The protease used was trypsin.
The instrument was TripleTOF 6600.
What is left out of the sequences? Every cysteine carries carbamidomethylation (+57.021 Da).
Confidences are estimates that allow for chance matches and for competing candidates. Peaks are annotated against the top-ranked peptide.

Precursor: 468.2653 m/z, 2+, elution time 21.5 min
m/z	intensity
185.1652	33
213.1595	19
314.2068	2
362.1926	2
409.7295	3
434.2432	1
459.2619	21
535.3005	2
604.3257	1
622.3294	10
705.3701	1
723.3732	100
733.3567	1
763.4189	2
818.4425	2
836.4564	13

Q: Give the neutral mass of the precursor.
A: 934.516 Da [(m/z − 1.00728) × 2].

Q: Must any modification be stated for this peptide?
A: Negative.

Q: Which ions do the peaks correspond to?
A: y7 = 723.3732 | a2 = 185.1652 | p-H2O 2+ = 459.2619 | b2 = 213.1595 | y8 = 836.4564 | y6 = 622.3294 | y8-H2O 2+ = 409.7295 | y8-H2O = 818.4425 | b3 = 314.2068 | y5 = 535.3005 | y7 2+ = 362.1926 | y4 = 434.2432 | y7-H2O = 705.3701

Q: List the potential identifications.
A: {"VLTSTVGMK": "99%"}

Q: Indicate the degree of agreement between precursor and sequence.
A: Calculated m/z 468.2652 implies an error of +0.3 ppm.

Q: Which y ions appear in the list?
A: y4, y5, y6, y7 and y8.

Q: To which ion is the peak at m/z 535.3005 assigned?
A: That peak, m/z 535.3005, is y5: the last 5 residues (TVGMK), charge 1+.

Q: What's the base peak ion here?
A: At m/z 723.3732 the ion is y7, which denotes the last 7 residues (TSTVGMK), charge 1+.